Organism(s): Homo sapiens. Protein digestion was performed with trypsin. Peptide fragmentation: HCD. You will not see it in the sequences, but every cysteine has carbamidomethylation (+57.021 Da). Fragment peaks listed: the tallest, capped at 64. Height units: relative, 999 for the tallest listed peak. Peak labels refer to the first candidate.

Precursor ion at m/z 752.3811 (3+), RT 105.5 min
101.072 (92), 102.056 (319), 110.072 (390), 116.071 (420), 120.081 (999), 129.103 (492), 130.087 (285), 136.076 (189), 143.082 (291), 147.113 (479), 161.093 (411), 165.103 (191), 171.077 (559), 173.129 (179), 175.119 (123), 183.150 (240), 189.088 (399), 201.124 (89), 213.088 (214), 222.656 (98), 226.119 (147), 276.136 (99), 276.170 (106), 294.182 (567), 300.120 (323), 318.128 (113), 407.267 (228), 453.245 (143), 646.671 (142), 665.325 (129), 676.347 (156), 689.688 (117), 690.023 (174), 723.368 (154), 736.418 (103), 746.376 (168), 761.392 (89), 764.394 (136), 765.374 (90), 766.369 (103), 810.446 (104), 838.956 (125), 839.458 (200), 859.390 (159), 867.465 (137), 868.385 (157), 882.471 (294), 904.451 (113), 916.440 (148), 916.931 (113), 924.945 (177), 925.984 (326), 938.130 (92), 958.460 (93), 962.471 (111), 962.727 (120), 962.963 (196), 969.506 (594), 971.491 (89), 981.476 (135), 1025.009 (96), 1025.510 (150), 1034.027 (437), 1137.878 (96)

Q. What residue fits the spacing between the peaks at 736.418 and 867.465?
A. With a residue mass of 131.040, methionine (M) matches the gap of 131.047.

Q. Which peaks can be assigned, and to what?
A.
* 147.113 = y1
* 294.182 = y2
* 407.267 = y3
* 736.418 = y6
* 867.465 = y7
* 810.446 = y13^2
* 838.956 = y14^2
* 882.471 = y15^2
* 925.984 = y16^2
* 969.506 = y17^2
* 646.671 = y17^3
* 1034.027 = y18^2
* 689.688 = y18^3
* 723.368 = y19^3
* 189.088 = b2
* 318.128 = b3
* 868.385 = b16^2
* 924.945 = b17^2
* 981.476 = b18^2
* 129.103 = y1-H2O
* 130.087 = y1-NH3
* 276.170 = y2-H2O
* 1025.009 = y18-H2O^2
* 1025.510 = y18-NH3^2
* 171.077 = b2-H2O
* 300.120 = b3-H2O
* 859.390 = b16-H2O^2
* 161.093 = a2
* 746.376 = precursor-H2O^3
* 173.129 = internal SI-CO
* 201.124 = internal SI
* 102.056 = E immonium
* 120.081 = F immonium
* 690.023 = y18^3+i
* 839.458 = y14^2+i

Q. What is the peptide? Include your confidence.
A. STESSSGPKREEIMESILFK
Match probability: 99%
Other candidates: none found